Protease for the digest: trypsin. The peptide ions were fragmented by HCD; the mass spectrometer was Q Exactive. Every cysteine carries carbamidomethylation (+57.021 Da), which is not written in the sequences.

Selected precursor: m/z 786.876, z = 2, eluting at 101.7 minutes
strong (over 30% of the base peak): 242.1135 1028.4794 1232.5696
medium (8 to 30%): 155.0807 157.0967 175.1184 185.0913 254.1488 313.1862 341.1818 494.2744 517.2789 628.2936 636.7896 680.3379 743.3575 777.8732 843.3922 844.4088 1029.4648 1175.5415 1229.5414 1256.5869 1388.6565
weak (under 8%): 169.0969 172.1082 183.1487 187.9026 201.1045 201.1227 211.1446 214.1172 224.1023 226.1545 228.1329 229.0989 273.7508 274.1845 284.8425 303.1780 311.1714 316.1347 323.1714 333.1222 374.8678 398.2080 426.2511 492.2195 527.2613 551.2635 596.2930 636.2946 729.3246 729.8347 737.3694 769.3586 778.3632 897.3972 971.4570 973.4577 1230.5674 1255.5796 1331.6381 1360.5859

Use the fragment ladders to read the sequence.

Precursor neutral mass is 1571.737 Da (m/z 786.876, charge state 2+).

y series, reading in from the C-terminus, initial value water plus a proton (19.018):
y1 175.1184: +156.1006 = R
y2 274.1845: +99.0661 = V
y4 494.2744: +220.0899 = a gap consistent with G + Y
y? 680.3379: +186.0635 = a gap consistent with W, or A + D, or E + G
y? 843.3922: +163.0543 = Y
y? 971.4570: +128.0648 = Q
y? 1028.4794: +57.0224 = G
y? 1175.5415: +147.0621 = F
y? 1232.5696: +57.0281 = G
y? 1331.6381: +99.0685 = V
y? 1388.6565: +57.0184 = G
From the end of the y ladder to the whole peptide (MH+): 184.09 = a gap consistent with P + S

For the b series, read from the N-terminus and start from a proton (1.007):
b2 185.0913: +184.0840 = a gap consistent with P + S
b3 242.1135: +57.0222 = G
b4 341.1818: +99.0683 = V
b5 398.2080: +57.0262 = G

Result: <gap 184.0840>GVGFGQY<gap 186.0635><gap 220.0899>VR, incomplete where a mass is shown.

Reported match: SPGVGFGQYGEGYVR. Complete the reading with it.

The gap of 184.0840 is SP, calculated 184.085.
The gap of 186.0635 is GE, calculated 186.064.
The gap of 220.0899 is GY, calculated 220.085.
Calculated mass 1571.737 Da; observed 1571.737 Da.

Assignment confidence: very high
Peak identities: [(175.1184, "y1"), (274.1845, "y2"), (494.2744, "y4"), (680.3379, "y6"), (843.3922, "y7"), (971.4570, "y8"), (1028.4794, "y9"), (1175.5415, "y10"), (1232.5696, "y11"), (1331.6381, "y12"), (1388.6565, "y13"), (743.3575, "y14^2+"), (185.0913, "b2"), (242.1135, "b3"), (341.1818, "b4"), (398.2080, "b5"), (224.1023, "b3-H2O"), (323.1714, "b4-H2O"), (527.2613, "b6-H2O"), (157.0967, "a2"), (214.1172, "a3"), (313.1862, "a4"), (777.8732, "parent-H2O^2+"), (778.3632, "parent-NH3^2+"), (155.0807, "internal-PG"), (254.1488, "internal-PGV"), (311.1714, "internal-PGVG")]